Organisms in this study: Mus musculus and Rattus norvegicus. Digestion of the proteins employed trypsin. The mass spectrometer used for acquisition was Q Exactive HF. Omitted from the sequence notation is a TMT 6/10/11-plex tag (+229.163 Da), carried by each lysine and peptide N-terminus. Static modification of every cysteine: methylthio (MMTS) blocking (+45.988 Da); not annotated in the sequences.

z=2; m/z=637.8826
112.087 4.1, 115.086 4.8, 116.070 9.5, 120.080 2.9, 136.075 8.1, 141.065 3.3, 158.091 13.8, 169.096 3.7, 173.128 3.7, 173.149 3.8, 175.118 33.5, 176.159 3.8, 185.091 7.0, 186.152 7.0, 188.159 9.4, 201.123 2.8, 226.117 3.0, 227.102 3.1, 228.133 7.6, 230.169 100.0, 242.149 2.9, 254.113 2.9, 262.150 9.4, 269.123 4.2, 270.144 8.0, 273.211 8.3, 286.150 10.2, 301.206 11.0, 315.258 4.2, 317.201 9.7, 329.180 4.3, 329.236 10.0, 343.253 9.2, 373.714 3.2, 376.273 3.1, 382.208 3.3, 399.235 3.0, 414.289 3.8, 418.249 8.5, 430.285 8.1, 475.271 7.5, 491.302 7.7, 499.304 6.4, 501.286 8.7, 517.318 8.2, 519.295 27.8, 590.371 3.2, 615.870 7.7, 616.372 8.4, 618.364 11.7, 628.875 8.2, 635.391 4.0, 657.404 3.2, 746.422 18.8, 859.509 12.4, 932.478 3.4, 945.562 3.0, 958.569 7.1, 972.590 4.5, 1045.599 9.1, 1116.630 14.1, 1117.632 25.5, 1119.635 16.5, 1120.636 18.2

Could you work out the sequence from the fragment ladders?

For precursor m/z 637.8826 and charge 2+: neutral mass 1273.751 Da.

y fragments, read from the C-terminus, starting with one water and one proton (19.018):
y1 175.118: +156.100 = R
y 657.404: +482.286 = a gap, left open
y 958.569: +301.165 = a gap, left open
Final y -> MH+: 316.19 = S with the terminal +229.16

Start at 1.007 (a proton) and follow the b series from the N-terminus:
b1 317.201: +316.194 = S with the terminal +229.16
b2 418.249: +101.048 = T
b3 519.295: +101.046 = T
b4 618.364: +99.069 = V
b5 746.422: +128.058 = Q
b6 859.509: +113.087 = L/I
b7 972.590: +113.081 = L/I
Difference between MH+ less water and the last b ion: 284.16 = tentatively Q + R, order unknown

Given the precursor mass, the b ion at 972.590 and the y ion at 175.118 break bonds that are 128.06 apart: Q

We match the spectrum to STTVQLLQR, calculated mass 1273.756 Da. The steps do not tell L from I, so the letters chosen there are not shown by the ladders.

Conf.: almost certain
Fragment ions:
* 112.087 = R-NH3 immonium
* 158.091 = y1-NH3
* 175.118 = y1
* 230.169 = whole tag
* 286.150 = y2-NH3
* 317.201 = b1
* 329.180 = int. TVQ
* 399.235 = y3-NH3
* 418.249 = b2
* 491.302 = a3
* 501.286 = b3-H2O
* 519.295 = b3
* 590.371 = a4
* 618.364 = b4
* 628.875 = precursor-H2O++
* 657.404 = y5
* 746.422 = b5
* 859.509 = b6
* 958.569 = y8
* 972.590 = b7